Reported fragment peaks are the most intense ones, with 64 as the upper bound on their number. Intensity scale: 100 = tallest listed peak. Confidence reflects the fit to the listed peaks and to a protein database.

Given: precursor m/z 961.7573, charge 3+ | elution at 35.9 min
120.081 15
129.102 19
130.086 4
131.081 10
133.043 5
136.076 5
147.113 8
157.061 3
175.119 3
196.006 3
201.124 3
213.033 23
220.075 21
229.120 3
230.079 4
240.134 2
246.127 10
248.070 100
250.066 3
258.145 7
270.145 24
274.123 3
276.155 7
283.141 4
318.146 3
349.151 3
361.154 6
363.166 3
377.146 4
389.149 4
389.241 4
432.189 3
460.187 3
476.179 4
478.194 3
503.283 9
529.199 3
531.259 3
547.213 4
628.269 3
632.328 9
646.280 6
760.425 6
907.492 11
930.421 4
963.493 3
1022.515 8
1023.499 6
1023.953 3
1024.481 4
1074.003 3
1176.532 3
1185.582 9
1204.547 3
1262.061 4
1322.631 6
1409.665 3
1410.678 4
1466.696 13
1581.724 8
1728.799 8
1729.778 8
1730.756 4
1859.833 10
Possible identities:
1. SC[Carbamidomethyl]IDGGFTSVMFDGSHYDFKENIEK (confidence 99%)
Elemental formula: C126H183N31O43S2
Calculated mass: 2882.2527 Da
Precursor error: -0.9 ppm
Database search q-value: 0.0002
Peak annotations:
- 147.113: y1
- 276.155: y2
- 389.241: y3
- 503.283: y4
- 632.328: y5
- 760.425: y6
- 907.492: y7
- 1022.515: y8
- 1185.582: y9
- 1322.631: y10
- 1409.665: y11
- 1466.696: y12
- 1581.724: y13
- 1728.799: y14
- 1859.833: y15
- 930.421: y15 2+
- 1074.003: y18 2+
- 1204.547: y21 2+
- 1262.061: y22 2+
- 248.070: b2
- 361.154: b3
- 476.179: b4
- 129.102: y1-H2O
- 130.086: y1-NH3
- 258.145: y2-H2O
- 220.075: a2
- 201.124: int. ID-CO
- 229.120: int. ID
- 230.079: int. DGG
- 246.127: int. C[Carbamidomethyl]I-CO
- 274.123: int. C[Carbamidomethyl]I
- 318.146: int. SVM
- 363.166: int. GGFT
- 377.146: int. DGGF
- 389.149: int. C[Carbamidomethyl]ID
- 120.081: imm. F
- 133.043: imm. C(cam)
- 136.076: imm. Y
- 1410.678: y11 M+1

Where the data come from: Peptides were produced with trypsin as the protease. Data were collected with HCD fragmentation on Q Exactive HF.